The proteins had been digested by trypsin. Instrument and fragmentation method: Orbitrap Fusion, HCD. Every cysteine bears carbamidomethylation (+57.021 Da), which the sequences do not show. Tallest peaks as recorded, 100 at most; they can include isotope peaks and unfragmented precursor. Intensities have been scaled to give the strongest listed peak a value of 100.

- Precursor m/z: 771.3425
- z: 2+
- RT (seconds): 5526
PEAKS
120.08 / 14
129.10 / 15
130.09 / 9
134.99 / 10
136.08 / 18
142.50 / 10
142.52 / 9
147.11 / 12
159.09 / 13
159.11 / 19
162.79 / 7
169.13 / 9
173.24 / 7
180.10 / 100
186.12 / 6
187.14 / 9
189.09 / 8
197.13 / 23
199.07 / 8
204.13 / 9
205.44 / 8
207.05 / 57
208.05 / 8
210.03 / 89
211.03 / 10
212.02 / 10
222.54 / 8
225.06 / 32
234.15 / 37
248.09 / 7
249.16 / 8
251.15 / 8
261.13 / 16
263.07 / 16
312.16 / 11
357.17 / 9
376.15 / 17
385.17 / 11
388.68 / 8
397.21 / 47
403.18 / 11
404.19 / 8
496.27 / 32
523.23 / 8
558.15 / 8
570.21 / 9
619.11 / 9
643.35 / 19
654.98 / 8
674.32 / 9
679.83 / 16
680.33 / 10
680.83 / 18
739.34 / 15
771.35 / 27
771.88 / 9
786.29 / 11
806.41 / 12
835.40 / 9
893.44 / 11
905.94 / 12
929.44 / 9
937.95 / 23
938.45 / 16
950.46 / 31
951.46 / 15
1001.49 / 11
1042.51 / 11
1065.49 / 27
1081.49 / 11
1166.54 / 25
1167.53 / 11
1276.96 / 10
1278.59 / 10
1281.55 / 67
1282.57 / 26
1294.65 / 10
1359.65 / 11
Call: IM[+15.9949]DTDGSYFVYSK (prob. 99%)
Mods: oxidation on M2; Molecular formula: C69H100N14O24S; Mass error: -3.3 ppm; Explained intensity: 36%; Bonds covered: 11 of 12; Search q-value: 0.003; Measured neutral mass: 1540.670 Da
Annotation: {"120.08": "Imm-F", "129.10": "y1-H2O", "130.09": "y1-NH3", "136.08": "Imm-Y", "147.11": "y1", "197.13": "b2-CH4SO", "234.15": "y2", "261.13": "b2", "312.16": "b3-CH4SO", "376.15": "b3", "397.21": "y3", "496.27": "y4", "643.35": "y5", "771.35": "prec++", "806.41": "y6", "893.44": "y7", "950.46": "y8", "951.46": "y8 isotope", "1065.49": "y9", "1166.54": "y10", "1281.55": "y11"}